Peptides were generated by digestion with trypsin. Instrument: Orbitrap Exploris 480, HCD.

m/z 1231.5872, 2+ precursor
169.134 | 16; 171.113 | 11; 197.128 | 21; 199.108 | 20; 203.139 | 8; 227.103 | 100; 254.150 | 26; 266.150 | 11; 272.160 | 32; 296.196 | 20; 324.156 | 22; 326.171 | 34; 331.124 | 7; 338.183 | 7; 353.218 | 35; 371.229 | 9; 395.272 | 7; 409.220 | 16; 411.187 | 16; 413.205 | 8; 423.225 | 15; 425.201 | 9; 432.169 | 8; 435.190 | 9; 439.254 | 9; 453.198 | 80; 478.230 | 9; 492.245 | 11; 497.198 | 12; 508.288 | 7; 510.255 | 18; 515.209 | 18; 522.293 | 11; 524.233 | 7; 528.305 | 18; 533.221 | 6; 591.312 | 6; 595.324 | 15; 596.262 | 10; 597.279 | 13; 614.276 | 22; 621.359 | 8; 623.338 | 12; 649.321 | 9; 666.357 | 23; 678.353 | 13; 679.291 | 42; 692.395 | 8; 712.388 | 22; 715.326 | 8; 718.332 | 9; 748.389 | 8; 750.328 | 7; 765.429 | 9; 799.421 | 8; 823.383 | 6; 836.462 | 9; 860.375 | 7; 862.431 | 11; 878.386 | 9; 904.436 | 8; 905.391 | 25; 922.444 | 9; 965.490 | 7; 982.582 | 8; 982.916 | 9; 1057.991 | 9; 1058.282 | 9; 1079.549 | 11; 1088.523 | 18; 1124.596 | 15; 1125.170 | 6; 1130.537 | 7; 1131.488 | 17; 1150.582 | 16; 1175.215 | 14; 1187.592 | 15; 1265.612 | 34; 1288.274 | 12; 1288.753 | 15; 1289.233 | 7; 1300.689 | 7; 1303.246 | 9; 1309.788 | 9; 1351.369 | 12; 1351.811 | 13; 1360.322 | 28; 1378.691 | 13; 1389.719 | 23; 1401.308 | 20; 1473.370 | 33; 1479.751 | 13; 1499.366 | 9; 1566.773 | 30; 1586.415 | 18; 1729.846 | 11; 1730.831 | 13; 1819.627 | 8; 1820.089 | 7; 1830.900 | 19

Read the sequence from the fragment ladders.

From precursor m/z 1231.5872 and charge 2+, the neutral mass comes to 2461.160 Da.

In the y series, reading runs from the C-terminus and begins at water plus a proton (19.018):
y2 338.183: +319.165 = possibly R + Y
y3 409.220: +71.037 = A
y4 508.288: +99.068 = V
y5 595.324: +87.036 = S
y6 666.357: +71.033 = A
y7 765.429: +99.072 = V
y8 836.462: +71.033 = A
y9 965.490: +129.028 = E
y10 1079.549: +114.059 = N
y11 1150.582: +71.033 = A
y12 1265.612: +115.030 = D
y13 1378.691: +113.079 = L/I
y14 1479.751: +101.060 = T
y15 1566.773: +87.022 = S
y16 1729.846: +163.073 = Y
y17 1830.900: +101.054 = T
Gap from the last y ion to MH+: 631.27 = residues left unassigned

Take a proton (1.007) as the start and read the b series from the N-terminus:
b? 331.124: +330.117 = residues left unassigned
b? 432.169: +101.045 = T
b? 533.221: +101.052 = T

Across the two ladders, b 533.221 to the complement of y 1830.900: 99.05 = V

Result: [330.117]TTVTYSTLDANEAVASVA[319.165], incomplete where a mass is shown. Any L could be I.

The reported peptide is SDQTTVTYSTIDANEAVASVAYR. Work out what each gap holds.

Gap 330.117 -> SDQ (330.118)
Gap 319.165 -> YR (319.164)
The whole peptide comes to 2461.161 Da, against 2461.160 measured.

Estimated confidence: 99%
Fragment ions: 338.183: y2, 409.220: y3, 508.288: y4, 595.324: y5, 666.357: y6, 765.429: y7, 836.462: y8, 965.490: y9, 1079.549: y10, 1150.582: y11, 1265.612: y12, 1378.691: y13, 1479.751: y14, 1566.773: y15, 1729.846: y16, 1830.900: y17, 1130.537: y21^2, 331.124: b3, 432.169: b4, 533.221: b5, 649.321: y6-NH3, 748.389: y7-NH3, 515.209: b5-H2O, 614.276: b6-H2O, 715.326: b7-H2O, 878.386: b8-H2O, 453.198: int TYST